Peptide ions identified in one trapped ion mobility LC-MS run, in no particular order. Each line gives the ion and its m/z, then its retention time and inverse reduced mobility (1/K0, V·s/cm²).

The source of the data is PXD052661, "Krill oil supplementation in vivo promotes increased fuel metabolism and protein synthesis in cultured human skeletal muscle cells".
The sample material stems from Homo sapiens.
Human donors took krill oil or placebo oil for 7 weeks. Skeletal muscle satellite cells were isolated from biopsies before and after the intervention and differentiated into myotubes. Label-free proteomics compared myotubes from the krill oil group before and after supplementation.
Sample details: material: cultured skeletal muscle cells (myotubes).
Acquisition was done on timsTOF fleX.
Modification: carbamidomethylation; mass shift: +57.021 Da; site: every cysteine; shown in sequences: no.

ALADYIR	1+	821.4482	22.1	1.206
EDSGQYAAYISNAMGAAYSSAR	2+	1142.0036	40.0	1.117
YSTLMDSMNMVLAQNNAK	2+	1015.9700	41.9	1.068
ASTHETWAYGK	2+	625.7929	10.1	0.862
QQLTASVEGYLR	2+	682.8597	28.8	0.890
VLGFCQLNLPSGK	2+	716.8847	36.1	0.903
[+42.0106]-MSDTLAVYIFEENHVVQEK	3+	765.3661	42.9	0.915
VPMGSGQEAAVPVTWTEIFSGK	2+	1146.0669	51.1	1.127
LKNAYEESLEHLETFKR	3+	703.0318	25.1	0.873
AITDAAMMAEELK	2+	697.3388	32.3	0.946
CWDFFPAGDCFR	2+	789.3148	44.4	0.933
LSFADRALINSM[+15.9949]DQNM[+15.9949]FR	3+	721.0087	38.2	0.888
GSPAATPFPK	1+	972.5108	15.2	1.273
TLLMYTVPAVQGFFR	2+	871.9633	54.9	1.000
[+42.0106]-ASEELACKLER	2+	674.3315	22.6	0.908
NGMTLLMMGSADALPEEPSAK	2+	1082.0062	43.5	1.095
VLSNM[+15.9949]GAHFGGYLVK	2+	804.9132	22.5	1.015
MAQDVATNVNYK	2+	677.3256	15.1	0.874
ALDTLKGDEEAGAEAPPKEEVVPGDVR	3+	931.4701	23.1	0.975
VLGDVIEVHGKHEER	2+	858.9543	12.7	1.035
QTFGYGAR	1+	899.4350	11.6	1.239
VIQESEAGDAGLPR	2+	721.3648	17.2	0.899
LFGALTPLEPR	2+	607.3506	36.5	0.880
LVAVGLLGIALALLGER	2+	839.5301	65.6	1.105
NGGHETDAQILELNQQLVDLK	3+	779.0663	37.3	0.925
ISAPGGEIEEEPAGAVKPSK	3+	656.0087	19.0	0.863
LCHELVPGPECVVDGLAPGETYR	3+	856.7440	35.8	0.896
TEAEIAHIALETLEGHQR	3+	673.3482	35.2	0.859
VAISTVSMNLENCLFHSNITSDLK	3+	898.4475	48.9	0.910
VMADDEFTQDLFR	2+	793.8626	38.8	0.945
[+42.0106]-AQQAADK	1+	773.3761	4.3	1.127